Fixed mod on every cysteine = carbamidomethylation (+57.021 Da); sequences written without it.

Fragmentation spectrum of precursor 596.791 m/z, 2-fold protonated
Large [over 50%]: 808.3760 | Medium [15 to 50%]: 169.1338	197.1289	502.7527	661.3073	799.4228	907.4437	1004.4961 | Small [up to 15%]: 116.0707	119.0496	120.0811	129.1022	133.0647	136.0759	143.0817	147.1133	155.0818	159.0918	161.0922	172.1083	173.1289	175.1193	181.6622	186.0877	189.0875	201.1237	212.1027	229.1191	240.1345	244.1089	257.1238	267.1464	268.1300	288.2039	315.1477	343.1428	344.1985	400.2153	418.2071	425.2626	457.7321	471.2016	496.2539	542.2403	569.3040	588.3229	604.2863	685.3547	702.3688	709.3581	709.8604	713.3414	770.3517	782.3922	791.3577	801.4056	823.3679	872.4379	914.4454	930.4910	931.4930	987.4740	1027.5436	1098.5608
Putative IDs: {"STPVFGWQDR": 0.99}
Modifications: none
Formula: C54H77N15O16
Explained intensity: 68%
Protein match: Probable acyl-CoA dehydrogenase FadE2 (fadE2, P96831)
Residues: 212-221
Species: Mycobacterium tuberculosis
Precursor neutral mass: 1191.567 Da
Order not shown by the fragments: S1-T2, Q8-D9
Peaks accounted for: 175.1193 [y1 +R]; 418.2071 [y3 +QD]; 604.2863 [y4 +W]; 661.3073 [y5 +G]; 808.3760 [y6 +F]; 907.4437 [y7 +V]; 1004.4961 [y8 +P]; 502.7527 [y8^2]; 189.0875 [b2 +ST]; 987.4740 [y8-NH3]; 268.1300 [b3-H2O]; 161.0922 [a2]; 169.1338 [int. PV-CO]; 197.1289 [int. PV]; 244.1089 [int. GW]; 315.1477 [int. WQ]; 344.1985 [int. PVF]; 120.0811 [immonium F]; 159.0918 [immonium W]
Likely interfering peptide: YGPGMGQALDPNYHLR, 3+, precursor 596.96. Ions: 288.2039 [y2]; 425.2626 [y3]; 588.3229 [y4]; 702.3688 [y5]; 799.4228 [y6]; 914.4454 [y7]

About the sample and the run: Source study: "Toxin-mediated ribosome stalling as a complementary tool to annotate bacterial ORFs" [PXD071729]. Source species: Mycobacterium tuberculosis H37Rv. Protein cleavage by trypsin. Measurements were performed with Orbitrap Eclipse as the instrument.